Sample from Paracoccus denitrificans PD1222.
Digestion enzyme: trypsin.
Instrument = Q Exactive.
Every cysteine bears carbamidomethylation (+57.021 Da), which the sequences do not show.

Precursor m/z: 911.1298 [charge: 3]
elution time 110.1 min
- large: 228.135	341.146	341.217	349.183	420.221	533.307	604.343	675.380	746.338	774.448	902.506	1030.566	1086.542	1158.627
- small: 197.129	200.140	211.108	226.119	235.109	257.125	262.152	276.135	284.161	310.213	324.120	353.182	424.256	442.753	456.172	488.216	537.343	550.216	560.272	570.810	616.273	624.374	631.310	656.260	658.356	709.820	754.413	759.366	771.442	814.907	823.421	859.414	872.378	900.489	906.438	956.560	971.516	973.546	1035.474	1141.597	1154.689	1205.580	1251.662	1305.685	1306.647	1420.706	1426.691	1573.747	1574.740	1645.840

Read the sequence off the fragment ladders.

The precursor m/z of 911.1298 at charge 3+ translates to a neutral mass of 2730.368 Da.

y ladder, starting at 19.018 for water plus a proton, read from the C-terminus:
y2 262.152: +243.134 = a gap that could be D + K, or R + S
y3 349.183: +87.031 = S
y4 420.221: +71.038 = A
y5 533.307: +113.086 = L/I
y6 604.343: +71.036 = A
y7 675.380: +71.037 = A
y8 774.448: +99.068 = V
y9 902.506: +128.058 = Q
y10 973.546: +71.040 = A
y11 1030.566: +57.020 = G
y12 1158.627: +128.061 = Q
y13 1305.685: +147.058 = F
y 1645.840: +340.155 = a gap, not read here
Delta (MH+ - last y): 1085.53 = a gap, not read here

b ladder, starting at 1.007 for a proton, read from the N-terminus:
b2 228.135: +227.128 = a gap that could be A + R, or L/I + N, or Q + V
b3 341.217: +113.082 = L/I
b5 537.343: +196.126 = a gap that could be P + V
b6 624.374: +87.031 = S
b7 771.442: +147.068 = F
b8 900.489: +129.047 = E
b9 971.516: +71.027 = A
b10 1086.542: +115.026 = D
b 1426.691: +340.149 = a gap, not read here
b 1573.747: +147.056 = F

Together the steps give [gap 227.128]L[gap 196.126]SFEAD[gap 340.149]FQGAQVAALAS[gap 243.134], with each open stretch written as its mass. Mass does not tell L from I, so L stands for either.

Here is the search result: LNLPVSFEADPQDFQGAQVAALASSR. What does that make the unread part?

227.128: LN, 227.127 by calculation
196.126: PV, 196.121 by calculation
340.149: PQD, 340.138 by calculation
243.134: SR, 243.133 by calculation
Its calculated mass is 2730.361 Da, and the precursor gives 2730.368.

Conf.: 99%
Matched peaks: 262.152 y2, 349.183 y3, 420.221 y4, 533.307 y5, 604.343 y6, 675.380 y7, 774.448 y8, 902.506 y9, 973.546 y10, 1030.566 y11, 1158.627 y12, 1305.685 y13, 1645.840 y16, 823.421 y16++, 228.135 b2, 341.217 b3, 537.343 b5, 624.374 b6, 771.442 b7, 900.489 b8, 971.516 b9, 1086.542 b10, 1426.691 b13, 1573.747 b14, 658.356 y7-NH3, 442.753 y9-H2O++, 1141.597 y12-NH3, 570.810 y12-H2O++, 814.907 y16-NH3++, 211.108 b2-NH3, 754.413 b7-NH3, 200.140 a2, 197.129 internal PV, 226.119 internal PQ, 235.109 internal SF, 257.125 internal QGA, 276.135 internal FQ, 284.161 internal PVS, 310.213 internal LPV, 341.146 internal DPQ, 424.256 internal NLPV, 456.172 internal DPQD, 488.216 internal PQDF, 560.272 internal PVSFE, 616.273 internal PQDFQ, 631.310 internal PVSFEA, 1574.740 b14 isotope